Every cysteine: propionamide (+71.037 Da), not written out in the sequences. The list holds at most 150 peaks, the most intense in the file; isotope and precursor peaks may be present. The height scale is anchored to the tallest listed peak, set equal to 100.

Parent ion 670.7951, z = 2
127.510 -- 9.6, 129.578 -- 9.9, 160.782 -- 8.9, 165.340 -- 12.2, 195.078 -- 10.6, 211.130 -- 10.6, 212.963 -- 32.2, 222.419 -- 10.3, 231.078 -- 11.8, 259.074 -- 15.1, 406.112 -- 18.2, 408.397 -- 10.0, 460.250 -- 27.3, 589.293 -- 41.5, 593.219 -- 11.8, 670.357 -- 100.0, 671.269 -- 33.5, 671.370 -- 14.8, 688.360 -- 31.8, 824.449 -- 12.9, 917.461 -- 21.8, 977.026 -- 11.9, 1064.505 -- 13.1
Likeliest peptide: EM(+15.99)M(+15.99)TQVEGQQK (confidence 0.99)
Chemical formula: C52H89N15O22S2
Error: +0.6 ppm
Explained intensity: 35%
Bonds covered: 5 of 10
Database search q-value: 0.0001
Stretches of unproven order: E1-M2, T4-Q5, G8-K11
Assignments: 259.074 (b2-H2O); 406.112 (b3-H2O); 460.250 (y4); 589.293 (y5); 688.360 (y6); 917.461 (y8); 1064.505 (y9)

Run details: Material from Bos taurus was analysed. Conditions of this sample: strain: German Holstein; material: kidney cortex and medulla; medium: total mixed ration, 15% crude protein. Cleaved with trypsin. Data acquired on Q Exactive HF.